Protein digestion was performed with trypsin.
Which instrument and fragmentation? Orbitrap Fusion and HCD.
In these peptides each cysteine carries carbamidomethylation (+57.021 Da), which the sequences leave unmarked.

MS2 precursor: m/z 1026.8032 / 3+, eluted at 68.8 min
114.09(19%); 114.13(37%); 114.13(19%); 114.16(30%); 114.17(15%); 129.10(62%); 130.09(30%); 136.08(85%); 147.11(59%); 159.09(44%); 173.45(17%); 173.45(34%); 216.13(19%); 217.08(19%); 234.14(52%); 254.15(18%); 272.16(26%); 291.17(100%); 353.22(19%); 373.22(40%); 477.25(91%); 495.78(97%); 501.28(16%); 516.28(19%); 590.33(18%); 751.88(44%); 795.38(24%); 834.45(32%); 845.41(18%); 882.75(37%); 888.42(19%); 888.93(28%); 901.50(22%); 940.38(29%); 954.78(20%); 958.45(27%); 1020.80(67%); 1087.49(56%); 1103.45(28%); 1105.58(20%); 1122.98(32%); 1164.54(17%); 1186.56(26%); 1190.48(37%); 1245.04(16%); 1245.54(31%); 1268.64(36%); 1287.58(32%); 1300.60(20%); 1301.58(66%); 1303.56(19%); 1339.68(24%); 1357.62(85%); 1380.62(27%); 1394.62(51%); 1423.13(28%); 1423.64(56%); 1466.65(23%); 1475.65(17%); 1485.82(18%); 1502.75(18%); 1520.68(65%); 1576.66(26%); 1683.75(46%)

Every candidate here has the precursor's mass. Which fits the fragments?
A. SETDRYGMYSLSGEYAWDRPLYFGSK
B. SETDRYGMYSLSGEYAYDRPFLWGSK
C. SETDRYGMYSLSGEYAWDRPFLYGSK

B, which is SETDRYGMYSLSGEYAYDRPFLWGSK. The counts of b and y ions that match are 17 for A, 25 for B and 17 for C.

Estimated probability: 99%
Annotation:
129.10	y1-H2O
130.09	y1-NH3
136.08	Imm-Y
147.11	y1
159.09	Imm-W
216.13	y2-H2O
217.08	b2
234.14	y2
291.17	y3
477.25	y4
495.78	y8(2+)
590.33	y5
751.88	y12(2+)
834.45	y7
888.42	y15(2+)
888.93	y15(2+) 13C
940.38	b8
954.78	y24(3+)
1020.80	prec-H2O(3+)
1103.45	b9
1105.58	y9
1122.98	b19(2+)
1190.48	b10
1245.04	b21(2+)
1245.54	b21(2+) 13C
1268.64	y10
1301.58	b22(2+)
1303.56	b11
1339.68	y11
1394.62	b23(2+)
1423.13	b24(2+)
1423.64	b24(2+) 13C
1466.65	b25(2+)
1502.75	y12
1576.66	b14
Likely co-fragmented peptide: IGTVYYGNVEYYMQPTR/2 at m/z 1027.49, with b3 272.16, y3 373.22, y4 501.28, y6 795.38, y7 958.45, y8 1087.49, y9 1186.56, y10 1300.60, y11 1357.62, y12 1520.68, y13 1683.75